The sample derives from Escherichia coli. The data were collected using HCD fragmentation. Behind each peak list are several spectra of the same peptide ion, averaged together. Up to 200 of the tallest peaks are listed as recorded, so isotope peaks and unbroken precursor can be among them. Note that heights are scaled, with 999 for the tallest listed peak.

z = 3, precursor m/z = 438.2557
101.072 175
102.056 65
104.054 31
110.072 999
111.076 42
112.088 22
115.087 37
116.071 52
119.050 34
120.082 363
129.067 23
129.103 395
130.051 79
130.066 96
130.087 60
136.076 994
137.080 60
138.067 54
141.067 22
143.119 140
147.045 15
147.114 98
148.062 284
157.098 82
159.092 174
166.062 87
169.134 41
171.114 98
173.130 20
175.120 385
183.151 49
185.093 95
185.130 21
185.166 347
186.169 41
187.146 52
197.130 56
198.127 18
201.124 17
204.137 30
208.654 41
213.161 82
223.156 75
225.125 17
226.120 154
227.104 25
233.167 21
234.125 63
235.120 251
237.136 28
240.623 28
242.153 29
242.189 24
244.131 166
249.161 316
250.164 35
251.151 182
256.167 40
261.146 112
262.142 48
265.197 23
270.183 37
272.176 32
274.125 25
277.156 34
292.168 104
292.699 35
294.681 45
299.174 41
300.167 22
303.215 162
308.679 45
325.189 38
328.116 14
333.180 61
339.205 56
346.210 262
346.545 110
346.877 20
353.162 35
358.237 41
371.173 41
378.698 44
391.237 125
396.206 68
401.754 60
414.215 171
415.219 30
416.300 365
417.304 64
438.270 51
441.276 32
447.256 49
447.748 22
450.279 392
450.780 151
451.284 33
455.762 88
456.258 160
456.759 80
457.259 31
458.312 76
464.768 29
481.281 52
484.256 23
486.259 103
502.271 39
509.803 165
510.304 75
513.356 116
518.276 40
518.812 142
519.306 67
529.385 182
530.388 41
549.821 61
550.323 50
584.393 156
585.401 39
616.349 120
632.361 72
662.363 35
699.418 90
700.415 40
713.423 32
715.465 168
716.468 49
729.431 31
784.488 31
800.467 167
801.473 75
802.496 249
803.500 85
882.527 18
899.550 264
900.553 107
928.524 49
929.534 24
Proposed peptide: YLHPSWLLKR (99%)
Elemental formula: C64H97N17O13 | Explained intensity: 54% | From protein: Ribosomal RNA small subunit methyltransferase B (rsmB, P36929) | Species: Escherichia coli | Residues whose order the peaks leave open: Y1-L2
Peaks accounted for: 110.072 is Imm-H, 136.076 is Imm-Y, 450.279 is y7²⁺, 175.120 is y1, 416.300 is y3, 249.161 is a2, 899.550 is y7, 346.210 is y8³⁺, 235.120 is int. HP, 802.496 is y6, 251.151 is int. LH, 529.385 is y4, 159.092 is Imm-W, 414.215 is b3, 715.465 is y5, 509.803 is y8-H2O²⁺, 303.215 is y2, 450.780 is y7²⁺+i, 518.812 is y8²⁺, 346.545 is y8³⁺+i, 900.553 is y7+i, 185.093 is int. PS, 803.500 is y6+i, 157.098 is int. PS-CO, 510.304 is y8-H2O²⁺+i, 223.156 is int. LH-CO, 396.206 is b3-H2O, 519.306 is y8²⁺+i, 417.304 is y3+i, 401.754 is y6²⁺, 137.080 is Imm-Y+i, 716.468 is y5+i, 111.076 is Imm-H+i, 371.173 is int. PSW, 530.388 is y4+i, 208.654 is y3²⁺, 358.237 is y5²⁺, 250.164 is a2+i, 353.162 is int. PSW-H2O, 277.156 is b2, 451.284 is y7²⁺+2i, 441.276 is y7-H2O²⁺, 272.176 is int. WL-CO, 784.488 is y6-H2O, 415.219 is b3+i, 242.189 is int. LK, 484.256 is int. PSWL, 265.197 is y4²⁺, 300.167 is int. WL, 112.088 is Imm-R-NH3, 346.877 is y8³⁺+2i, 882.527 is y7-NH3